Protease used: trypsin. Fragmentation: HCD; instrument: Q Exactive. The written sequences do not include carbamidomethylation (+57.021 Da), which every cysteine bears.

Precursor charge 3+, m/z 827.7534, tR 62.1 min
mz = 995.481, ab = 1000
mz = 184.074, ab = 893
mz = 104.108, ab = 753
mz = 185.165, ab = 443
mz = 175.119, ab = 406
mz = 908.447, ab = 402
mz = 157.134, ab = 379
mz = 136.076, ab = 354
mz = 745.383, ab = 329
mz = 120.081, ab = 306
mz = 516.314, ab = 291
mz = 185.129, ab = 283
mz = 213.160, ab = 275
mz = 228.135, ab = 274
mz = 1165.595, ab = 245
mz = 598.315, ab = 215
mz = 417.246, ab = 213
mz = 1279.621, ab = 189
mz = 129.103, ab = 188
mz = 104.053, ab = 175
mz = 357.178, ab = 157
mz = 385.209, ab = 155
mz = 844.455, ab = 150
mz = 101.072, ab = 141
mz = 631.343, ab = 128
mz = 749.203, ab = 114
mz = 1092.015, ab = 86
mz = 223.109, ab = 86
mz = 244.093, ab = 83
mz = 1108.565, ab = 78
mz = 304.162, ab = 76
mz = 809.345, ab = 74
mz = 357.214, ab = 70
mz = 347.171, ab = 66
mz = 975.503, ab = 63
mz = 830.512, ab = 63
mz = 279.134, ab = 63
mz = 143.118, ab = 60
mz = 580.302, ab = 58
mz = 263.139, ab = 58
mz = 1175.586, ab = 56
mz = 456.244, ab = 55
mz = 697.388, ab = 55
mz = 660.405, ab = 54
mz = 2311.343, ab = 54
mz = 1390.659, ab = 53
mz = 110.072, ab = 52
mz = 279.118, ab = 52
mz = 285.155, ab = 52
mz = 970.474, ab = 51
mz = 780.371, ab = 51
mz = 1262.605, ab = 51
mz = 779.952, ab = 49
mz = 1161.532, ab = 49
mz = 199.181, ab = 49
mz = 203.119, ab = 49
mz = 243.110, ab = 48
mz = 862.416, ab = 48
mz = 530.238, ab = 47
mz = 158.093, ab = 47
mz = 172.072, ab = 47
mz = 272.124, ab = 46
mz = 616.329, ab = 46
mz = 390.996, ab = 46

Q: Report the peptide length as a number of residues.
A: The peptide has 22 residues.

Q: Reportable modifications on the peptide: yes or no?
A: No, there is none to report.

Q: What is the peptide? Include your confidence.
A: IVGDLAQFMVQNGLSYNDVLER, probability 99%

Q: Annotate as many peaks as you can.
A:
* 995.481 = y8
* 185.165 = a2
* 175.119 = y1
* 908.447 = y7
* 157.134 = LA-CO internal
* 136.076 = immonium Y
* 745.383 = y6
* 120.081 = immonium F
* 516.314 = y4
* 185.129 = LA internal
* 213.160 = b2
* 228.135 = VQ internal
* 1165.595 = y10
* 417.246 = y3
* 1279.621 = y11
* 104.053 = immonium M
* 357.178 = GDLA internal
* 385.209 = b4
* 844.455 = b8
* 101.072 = immonium Q
* 631.343 = y5
* 1108.565 = y9
* 304.162 = y2
* 357.214 = a4
* 347.171 = AQF internal
* 975.503 = b9
* 1175.586 = y21-H2O²⁺
* 697.388 = b7
* 1390.659 = y12-NH3
* 279.118 = FM internal
* 285.155 = NGL internal
* 1262.605 = y11-NH3
* 243.110 = QN internal
* 158.093 = y1-NH3
* 172.072 = NG internal
* 272.124 = VGD internal

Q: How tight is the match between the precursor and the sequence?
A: Using the theoretical m/z of 827.7529, one obtains an error of +0.6 ppm.

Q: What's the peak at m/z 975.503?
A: m/z 975.503, ion b9, the first 9 residues (IVGDLAQFM), charge 1+.

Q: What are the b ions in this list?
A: b2, b4, b7, b8 and b9.